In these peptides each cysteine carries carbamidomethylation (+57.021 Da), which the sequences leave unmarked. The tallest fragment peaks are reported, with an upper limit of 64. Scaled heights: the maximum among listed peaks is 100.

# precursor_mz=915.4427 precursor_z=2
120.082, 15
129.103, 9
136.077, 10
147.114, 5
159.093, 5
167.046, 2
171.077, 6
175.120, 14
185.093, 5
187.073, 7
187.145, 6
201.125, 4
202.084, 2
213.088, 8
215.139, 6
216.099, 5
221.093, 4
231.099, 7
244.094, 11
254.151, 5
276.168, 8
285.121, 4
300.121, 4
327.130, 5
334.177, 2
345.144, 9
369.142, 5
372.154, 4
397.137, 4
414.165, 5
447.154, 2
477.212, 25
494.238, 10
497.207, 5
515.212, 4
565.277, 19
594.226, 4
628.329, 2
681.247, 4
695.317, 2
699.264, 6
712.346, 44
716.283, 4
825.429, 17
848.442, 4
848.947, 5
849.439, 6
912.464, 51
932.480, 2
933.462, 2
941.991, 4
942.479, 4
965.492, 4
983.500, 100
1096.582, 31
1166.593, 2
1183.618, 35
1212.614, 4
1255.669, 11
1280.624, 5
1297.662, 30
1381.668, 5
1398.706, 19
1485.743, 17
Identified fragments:
y1	175.12
y2	276.17
y3	494.24
y4	565.28
y5	712.35
y6	825.43
y7	912.46
y8	983.50
y9	1096.58
y10	1183.62
y11	1297.66
y12	1398.71
y13	1485.74
b3	244.09
b4	345.14
y3-NH3	477.21
y5-NH3	695.32
y8-H2O	965.49
y10-NH3	1166.59
y11-NH3	1280.62
b4-H2O	327.13
b5-H2O	414.17
b6-H2O	515.21
b8-H2O	716.28
a3	216.10
internal GE	187.07
internal SI	201.13
internal NS	202.08
internal ET-H2O	213.09
internal ET	231.10
imm F	120.08
imm W	159.09
Peptide: GGETSTNSIASIFAW[Dioxidation]TR
Confidence: 90%
Modified residues: dioxidation on W15
Molecular formula: C78H120N22O29
Monoisotopic mass: 1828.8592 Da
Precursor error: +6.4 ppm
Intensity explained: 78%
Bond coverage: 14 of 16
Neutral mass: 1828.871 Da

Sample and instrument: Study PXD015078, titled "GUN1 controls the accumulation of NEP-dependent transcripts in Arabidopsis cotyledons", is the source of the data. The sample originates from Arabidopsis thaliana. Recorded for this sample: strain: Col-0; genotype: wild type; material: seedlings (cotyledons); treatment: lincomycin; time: 6 days after sowing; extract: soluble protein fraction. The peptides result from digestion with trypsin. The mass spectrometer was Q Exactive.